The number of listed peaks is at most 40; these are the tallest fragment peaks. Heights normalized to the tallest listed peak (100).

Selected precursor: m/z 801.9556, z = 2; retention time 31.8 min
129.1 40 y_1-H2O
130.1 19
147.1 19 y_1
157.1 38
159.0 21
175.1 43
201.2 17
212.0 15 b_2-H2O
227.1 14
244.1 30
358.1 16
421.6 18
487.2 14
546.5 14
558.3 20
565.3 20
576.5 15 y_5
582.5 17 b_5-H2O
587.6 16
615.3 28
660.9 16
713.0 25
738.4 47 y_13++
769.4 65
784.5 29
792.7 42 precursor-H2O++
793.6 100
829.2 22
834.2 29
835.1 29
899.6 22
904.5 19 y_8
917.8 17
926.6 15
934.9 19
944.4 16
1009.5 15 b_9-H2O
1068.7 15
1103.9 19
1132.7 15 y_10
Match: QTLKEVQTVTSIQK, probability 90%
Calculated mass: 1601.8988 Da
Intensity explained: 24%
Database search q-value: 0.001
Source protein: Ribosome quality control complex subunit NEMF (Nemf, Q8CCP0)
Species: Mus musculus
Measured neutral mass: 1601.897 Da

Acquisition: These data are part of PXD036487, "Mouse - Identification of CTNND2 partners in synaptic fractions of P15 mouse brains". The biological material was derived from Mus musculus. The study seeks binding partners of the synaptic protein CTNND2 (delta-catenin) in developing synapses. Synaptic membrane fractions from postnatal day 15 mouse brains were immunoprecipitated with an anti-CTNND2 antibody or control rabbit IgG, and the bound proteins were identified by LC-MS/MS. The protease used was trypsin. Tandem mass spectra were obtained on Orbitrap Fusion by means of HCD fragmentation. MS2 resolution: low (0.5 m/z tolerance).